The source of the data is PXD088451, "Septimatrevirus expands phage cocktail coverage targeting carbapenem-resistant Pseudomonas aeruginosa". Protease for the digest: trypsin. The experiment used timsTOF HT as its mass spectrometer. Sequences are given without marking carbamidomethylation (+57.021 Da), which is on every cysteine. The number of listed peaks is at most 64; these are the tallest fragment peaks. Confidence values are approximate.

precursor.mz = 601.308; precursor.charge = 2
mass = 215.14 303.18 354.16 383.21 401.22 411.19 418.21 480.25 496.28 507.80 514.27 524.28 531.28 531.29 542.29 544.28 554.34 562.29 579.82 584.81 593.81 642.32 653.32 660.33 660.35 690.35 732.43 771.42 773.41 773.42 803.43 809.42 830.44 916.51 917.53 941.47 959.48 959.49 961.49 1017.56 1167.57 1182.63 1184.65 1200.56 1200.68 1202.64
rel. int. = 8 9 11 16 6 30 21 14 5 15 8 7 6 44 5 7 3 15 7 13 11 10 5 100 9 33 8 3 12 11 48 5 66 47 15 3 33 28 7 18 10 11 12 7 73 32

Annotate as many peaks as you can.
660.33 (y6), 830.44 (y8), 531.29 (y5), 959.48 (y9), 411.19 (b4-H2O), 418.21 (y4), 480.25 (y9++), 354.16 (b3-H2O), 773.42 (y7), 642.32 (y6-H2O), 303.18 (y3), 215.14 (a2), 524.28 (b5-H2O), 653.32 (b6-H2O), 542.29 (b5), 941.47 (y9-H2O)

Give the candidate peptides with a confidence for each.
  EIEGLELN(deam)AGR [99%]

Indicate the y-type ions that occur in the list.
y3, y4, y5, y6, y7, y8 and y9.